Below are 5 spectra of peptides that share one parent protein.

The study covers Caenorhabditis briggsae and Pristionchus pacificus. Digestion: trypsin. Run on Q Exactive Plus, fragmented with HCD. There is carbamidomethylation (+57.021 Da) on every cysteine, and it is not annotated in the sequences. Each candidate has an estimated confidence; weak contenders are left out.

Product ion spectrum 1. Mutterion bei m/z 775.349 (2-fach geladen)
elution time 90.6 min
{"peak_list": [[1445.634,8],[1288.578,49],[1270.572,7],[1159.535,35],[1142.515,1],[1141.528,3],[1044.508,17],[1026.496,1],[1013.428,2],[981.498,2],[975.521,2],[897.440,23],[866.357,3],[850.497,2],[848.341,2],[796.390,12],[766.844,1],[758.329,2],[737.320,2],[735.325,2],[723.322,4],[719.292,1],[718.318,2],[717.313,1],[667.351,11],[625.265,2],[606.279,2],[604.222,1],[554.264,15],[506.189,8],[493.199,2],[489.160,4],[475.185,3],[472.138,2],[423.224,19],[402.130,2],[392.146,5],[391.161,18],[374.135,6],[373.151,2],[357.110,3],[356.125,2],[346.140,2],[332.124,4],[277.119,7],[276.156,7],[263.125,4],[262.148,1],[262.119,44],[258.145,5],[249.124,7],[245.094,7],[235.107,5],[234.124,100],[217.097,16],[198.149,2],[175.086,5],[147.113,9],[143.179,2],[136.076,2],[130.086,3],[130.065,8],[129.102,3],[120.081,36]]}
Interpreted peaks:
| m/z | ion |
|---|---|
| 147.113 | y_1 |
| 276.156 | y_2 |
| 423.224 | y_3 |
| 554.264 | y_4 |
| 667.351 | y_5 |
| 796.390 | y_6 |
| 897.440 | y_7 |
| 1044.508 | y_8 |
| 1159.535 | y_9 |
| 1288.578 | y_10 |
| 262.119 | b_2 |
| 391.161 | b_3 |
| 506.189 | b_4 |
| 129.102 | y_1-H2O |
| 130.086 | y_1-NH3 |
| 258.145 | y_2-H2O |
| 1026.496 | y_8-H2O |
| 1141.528 | y_9-H2O |
| 1142.515 | y_9-NH3 |
| 1270.572 | y_10-H2O |
| 245.094 | b_2-NH3 |
| 373.151 | b_3-H2O |
| 374.135 | b_3-NH3 |
| 489.160 | b_4-NH3 |
| 234.124 | a_2 |
| 249.124 | internal FT |
| 277.119 | internal FE |
| 392.146 | internal FED |
| 120.081 | imm(F) |
First choice: NFEDFTELMFEK
Estimated confidence: almost certain, 99%
Other contenders: none found

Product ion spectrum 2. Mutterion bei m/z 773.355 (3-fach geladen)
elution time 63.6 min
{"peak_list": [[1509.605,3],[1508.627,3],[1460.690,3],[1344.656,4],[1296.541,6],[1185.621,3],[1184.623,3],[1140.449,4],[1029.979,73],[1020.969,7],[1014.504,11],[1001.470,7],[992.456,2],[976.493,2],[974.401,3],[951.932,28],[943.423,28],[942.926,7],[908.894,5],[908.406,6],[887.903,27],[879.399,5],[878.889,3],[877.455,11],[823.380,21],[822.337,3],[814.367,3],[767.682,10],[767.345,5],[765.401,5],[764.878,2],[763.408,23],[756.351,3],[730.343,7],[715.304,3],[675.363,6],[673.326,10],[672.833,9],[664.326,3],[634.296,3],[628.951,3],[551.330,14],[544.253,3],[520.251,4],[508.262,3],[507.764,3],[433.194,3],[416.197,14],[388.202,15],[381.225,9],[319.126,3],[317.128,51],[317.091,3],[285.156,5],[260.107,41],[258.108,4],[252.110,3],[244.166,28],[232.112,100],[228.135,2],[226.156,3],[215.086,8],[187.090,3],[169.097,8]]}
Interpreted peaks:
| m/z | ion |
|---|---|
| 244.166 | y_2 |
| 381.225 | y_3 |
| 551.330 | y_5 |
| 763.408 | y_7 |
| 877.455 | y_8 |
| 1014.504 | y_9 |
| 507.764 | y_9(2+) |
| 1184.623 | y_11 |
| 1344.656 | y_12 |
| 672.833 | y_12(2+) |
| 730.343 | y_13(2+) |
| 823.380 | y_14(2+) |
| 887.903 | y_15(2+) |
| 951.932 | y_16(2+) |
| 1001.470 | y_17(2+) |
| 1029.979 | y_18(2+) |
| 260.107 | b_2 |
| 317.128 | b_3 |
| 416.197 | b_4 |
| 544.253 | b_5 |
| 974.401 | b_8 |
| 226.156 | y_2-H2O |
| 878.889 | y_15-H2O(2+) |
| 879.399 | y_15-NH3(2+) |
| 942.926 | y_16-H2O(2+) |
| 943.423 | y_16-NH3(2+) |
| 992.456 | y_17-H2O(2+) |
| 1020.969 | y_18-H2O(2+) |
| 232.112 | a_2 |
| 388.202 | a_4 |
| 767.345 | precursor-H2O(3+) |
| 767.682 | precursor-NH3(3+) |
| 228.135 | internal VQ |
| 252.110 | internal HN |
| 258.108 | internal QE |
| 285.156 | internal GVQ |
| 520.251 | internal PDGIH |
| 508.262 | y_9(2+) 13C |
| 1185.621 | y_11 13C |
First choice: CVGVQEWDCGIHNPDGIHPK
Estimated confidence: almost certain, 99%
Other contenders: none found

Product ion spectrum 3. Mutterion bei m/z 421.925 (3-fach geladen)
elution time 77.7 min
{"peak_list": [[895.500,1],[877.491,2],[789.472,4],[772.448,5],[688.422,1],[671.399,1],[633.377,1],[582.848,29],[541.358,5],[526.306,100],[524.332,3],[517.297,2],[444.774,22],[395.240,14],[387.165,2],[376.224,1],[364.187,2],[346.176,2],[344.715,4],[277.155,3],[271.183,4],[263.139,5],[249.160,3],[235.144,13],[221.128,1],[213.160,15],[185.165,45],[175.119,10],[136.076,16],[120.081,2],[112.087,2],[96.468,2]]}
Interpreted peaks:
| m/z | ion |
|---|---|
| 175.119 | y_1 |
| 541.358 | y_4 |
| 271.183 | y_4(2+) |
| 688.422 | y_5 |
| 344.715 | y_5(2+) |
| 789.472 | y_6 |
| 395.240 | y_6(2+) |
| 444.774 | y_7(2+) |
| 526.306 | y_8(2+) |
| 582.848 | y_9(2+) |
| 213.160 | b_2 |
| 376.224 | b_3 |
| 524.332 | y_4-NH3 |
| 671.399 | y_5-NH3 |
| 772.448 | y_6-NH3 |
| 517.297 | y_8-H2O(2+) |
| 185.165 | a_2 |
| 235.144 | internal YV-CO |
| 249.160 | internal LY-CO |
| 263.139 | internal YV |
| 277.155 | internal LY |
| 346.176 | internal TFP |
| 364.187 | internal YVT |
| 112.087 | imm(R-NH3) |
| 120.081 | imm(F) |
| 136.076 | imm(Y) |
First choice: VLYVTFPIRR
Estimated confidence: almost certain, 99%
Other contenders: none found

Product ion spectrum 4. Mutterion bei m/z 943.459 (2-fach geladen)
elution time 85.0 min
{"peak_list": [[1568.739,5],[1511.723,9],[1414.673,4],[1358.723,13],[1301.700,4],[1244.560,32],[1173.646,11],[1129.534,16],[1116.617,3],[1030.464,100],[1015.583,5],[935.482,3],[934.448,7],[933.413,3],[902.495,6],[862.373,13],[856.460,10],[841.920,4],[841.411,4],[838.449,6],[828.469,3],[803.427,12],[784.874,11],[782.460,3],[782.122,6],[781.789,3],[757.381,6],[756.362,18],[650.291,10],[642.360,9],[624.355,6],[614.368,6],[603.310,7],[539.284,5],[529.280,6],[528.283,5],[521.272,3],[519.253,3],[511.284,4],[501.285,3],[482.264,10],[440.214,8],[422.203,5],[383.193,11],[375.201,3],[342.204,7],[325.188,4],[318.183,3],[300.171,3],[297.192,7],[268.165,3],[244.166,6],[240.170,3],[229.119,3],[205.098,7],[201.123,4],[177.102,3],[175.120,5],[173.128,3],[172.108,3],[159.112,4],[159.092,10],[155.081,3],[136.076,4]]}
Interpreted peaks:
| m/z | ion |
|---|---|
| 175.120 | y_1 |
| 519.253 | y_5 |
| 650.291 | y_6 |
| 862.373 | y_8 |
| 933.413 | y_9 |
| 1030.464 | y_10 |
| 1129.534 | y_11 |
| 1244.560 | y_12 |
| 1414.673 | y_14 |
| 1511.723 | y_15 |
| 756.362 | y_15(2+) |
| 1568.739 | y_16 |
| 784.874 | y_16(2+) |
| 841.411 | y_17(2+) |
| 205.098 | b_2 |
| 318.183 | b_3 |
| 375.201 | b_4 |
| 529.280 | b_6 |
| 642.360 | b_7 |
| 757.381 | b_8 |
| 856.460 | b_9 |
| 300.171 | b_3-H2O |
| 624.355 | b_7-H2O |
| 838.449 | b_9-H2O |
| 177.102 | a_2 |
| 501.285 | a_6 |
| 614.368 | a_7 |
| 934.448 | precursor-H2O(2+) |
| 155.081 | internal GP |
| 201.123 | internal ID-CO |
| 229.119 | internal ID |
| 268.165 | internal LGP |
| 325.188 | internal LGPG |
| 383.193 | internal PGID |
| 482.264 | internal PGIDV |
| 841.920 | y_17(2+) 13C |
First choice: GFLGPGIDVPAPDMGTGER
Estimated confidence: almost certain, 99%
Other contenders: none found

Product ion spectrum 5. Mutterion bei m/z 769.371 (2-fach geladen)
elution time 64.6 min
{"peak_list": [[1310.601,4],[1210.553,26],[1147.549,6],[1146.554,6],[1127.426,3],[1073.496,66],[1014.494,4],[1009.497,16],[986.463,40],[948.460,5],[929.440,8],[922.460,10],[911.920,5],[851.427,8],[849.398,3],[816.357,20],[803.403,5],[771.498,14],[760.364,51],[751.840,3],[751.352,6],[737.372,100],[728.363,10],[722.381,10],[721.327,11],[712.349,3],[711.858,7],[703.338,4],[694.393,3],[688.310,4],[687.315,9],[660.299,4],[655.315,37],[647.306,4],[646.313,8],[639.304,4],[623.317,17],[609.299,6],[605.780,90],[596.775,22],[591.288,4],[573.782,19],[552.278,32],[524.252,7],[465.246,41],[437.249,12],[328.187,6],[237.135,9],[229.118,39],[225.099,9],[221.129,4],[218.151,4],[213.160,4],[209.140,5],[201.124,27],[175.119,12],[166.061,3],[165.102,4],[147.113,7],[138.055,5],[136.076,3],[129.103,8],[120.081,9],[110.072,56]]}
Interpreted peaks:
| m/z | ion |
|---|---|
| 175.119 | y_1 |
| 524.252 | y_4 |
| 687.315 | y_5 |
| 816.357 | y_6 |
| 929.440 | y_7 |
| 986.463 | y_8 |
| 1073.496 | y_9 |
| 1210.553 | y_10 |
| 605.780 | y_10(2+) |
| 655.315 | y_11(2+) |
| 711.858 | y_12(2+) |
| 229.118 | b_2 |
| 328.187 | b_3 |
| 465.246 | b_4 |
| 552.278 | b_5 |
| 609.299 | b_6 |
| 722.381 | b_7 |
| 851.427 | b_8 |
| 1014.494 | b_9 |
| 623.317 | y_5-CH4SO |
| 922.460 | y_8-CH4SO |
| 1009.497 | y_9-CH4SO |
| 1146.554 | y_10-CH4SO |
| 573.782 | y_10-CH4SO(2+) |
| 596.775 | y_10-H2O(2+) |
| 646.313 | y_11-H2O(2+) |
| 703.338 | y_12-NH3(2+) |
| 591.288 | b_6-H2O |
| 201.124 | a_2 |
| 437.249 | a_4 |
| 694.393 | a_7 |
| 737.372 | precursor-CH4SO(2+) |
| 760.364 | precursor-H2O(2+) |
| 209.140 | internal VH-CO |
| 213.160 | internal IV |
| 225.099 | internal HS |
| 237.135 | internal VH |
| 110.072 | imm(H) |
| 136.076 | imm(Y) |
| 1147.549 | y_10-CH4SO 13C |
First choice: DIVHSGLEYTM[+15.9949]TR
Estimated confidence: almost certain, 99%
Other contenders: none found

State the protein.
Glutamate dehydrogenase (WBGene00304687, A0A8R1V652, Pristionchus pacificus).

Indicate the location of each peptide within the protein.
VLYVTFPIRR (96-105), GFLGPGIDVPAPDMGTGER (194-212), CVGVQEWDCGIHNPDGIHPK (308-327), NFEDFTELMFEK (347-358), DIVHSGLEYTMTR (485-497).

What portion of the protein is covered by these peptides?
In residues: 74 of 539, or 14%.